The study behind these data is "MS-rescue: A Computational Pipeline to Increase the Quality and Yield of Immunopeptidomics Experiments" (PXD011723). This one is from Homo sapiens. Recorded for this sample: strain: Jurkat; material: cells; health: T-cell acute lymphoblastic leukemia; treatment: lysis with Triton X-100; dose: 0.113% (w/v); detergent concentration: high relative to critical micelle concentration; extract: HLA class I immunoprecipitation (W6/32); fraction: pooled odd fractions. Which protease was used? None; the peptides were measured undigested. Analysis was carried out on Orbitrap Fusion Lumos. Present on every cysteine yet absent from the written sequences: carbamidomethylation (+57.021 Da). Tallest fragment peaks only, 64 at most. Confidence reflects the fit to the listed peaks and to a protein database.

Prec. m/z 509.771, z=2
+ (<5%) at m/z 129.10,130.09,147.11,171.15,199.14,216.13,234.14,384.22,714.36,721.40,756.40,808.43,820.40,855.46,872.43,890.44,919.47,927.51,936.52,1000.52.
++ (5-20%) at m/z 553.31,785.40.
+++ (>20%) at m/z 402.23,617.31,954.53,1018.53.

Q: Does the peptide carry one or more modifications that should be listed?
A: Yes. To be listed: oxidation on M3.

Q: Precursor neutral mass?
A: Using (m/z − 1.00728) × 2, the mass is 1017.527 Da.

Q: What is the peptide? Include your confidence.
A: VVM[+15.9949]RDPASK, very high

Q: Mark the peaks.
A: y1 = 147.11 | y2 = 234.14 | y4 = 402.23 | y7 = 820.40 | y8 = 919.47 | b2 = 199.14 | b5 = 617.31 | b6 = 714.36 | b7 = 785.40 | b8 = 872.43 | y1-H2O = 129.10 | y1-NH3 = 130.09 | y2-H2O = 216.13 | y4-H2O = 384.22 | y7-CH4SO = 756.40 | y8-CH4SO = 855.46 | b5-CH4SO = 553.31 | b7-CH4SO = 721.40 | b8-CH4SO = 808.43 | a2 = 171.15 | prec = 1018.53

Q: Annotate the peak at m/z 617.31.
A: At m/z 617.31 the ion is b5, which denotes the first 5 residues (VVMRD), charge 1+.